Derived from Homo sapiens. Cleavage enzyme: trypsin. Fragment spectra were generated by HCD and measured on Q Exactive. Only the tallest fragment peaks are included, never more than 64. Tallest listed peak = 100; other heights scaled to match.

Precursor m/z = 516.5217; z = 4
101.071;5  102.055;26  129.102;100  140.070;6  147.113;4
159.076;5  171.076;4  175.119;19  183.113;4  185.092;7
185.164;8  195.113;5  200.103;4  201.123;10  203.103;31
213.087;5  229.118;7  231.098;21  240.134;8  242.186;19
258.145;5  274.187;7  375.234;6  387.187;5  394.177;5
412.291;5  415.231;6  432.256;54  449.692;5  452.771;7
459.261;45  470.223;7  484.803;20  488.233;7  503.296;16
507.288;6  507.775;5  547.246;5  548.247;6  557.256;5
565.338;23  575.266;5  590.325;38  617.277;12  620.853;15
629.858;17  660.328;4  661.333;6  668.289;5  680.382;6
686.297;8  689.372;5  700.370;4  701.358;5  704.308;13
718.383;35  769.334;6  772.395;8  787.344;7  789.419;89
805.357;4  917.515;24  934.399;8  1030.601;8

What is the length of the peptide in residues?
Number of residues: 19.

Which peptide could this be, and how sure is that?
TEKEESTEVLKAQSAGTVR (99%)

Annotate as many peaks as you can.
789.419 = y8; 432.256 = y4; 459.261 = y9^2; 590.325 = y6; 718.383 = y7; 203.103 = a2; 102.055 = imm(E); 917.515 = y9; 565.338 = y11^2; 231.098 = b2; 175.119 = y1; 242.186 = int. LK; 629.858 = y12^2; 503.296 = y5; 620.853 = y12-H2O^2; 704.308 = b6; 617.277 = b5; 201.123 = int. TV; 240.134 = int. EK-H2O; 1030.601 = y10; 686.297 = b6-H2O; 934.399 = b8; 772.395 = y8-NH3; 488.233 = b4; 274.187 = y2; 787.344 = b7-H2O; 229.118 = int. EV; 470.223 = b4-H2O; 680.382 = y13^2; 507.288 = y10-NH3^2; 375.234 = y3; 415.231 = y4-NH3; 387.187 = int. EKE; 101.071 = imm(Q); 159.076 = int. SA; 394.177 = b7-H2O^2; 258.145 = int. EK; 701.358 = y7-NH3; 412.291 = int. VLKA; 213.087 = b2-H2O; 805.357 = b7; 200.103 = int. AQ; 700.370 = y7-H2O; 183.113 = int. TV-H2O

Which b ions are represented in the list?
b2, b4, b5, b6, b7 and b8.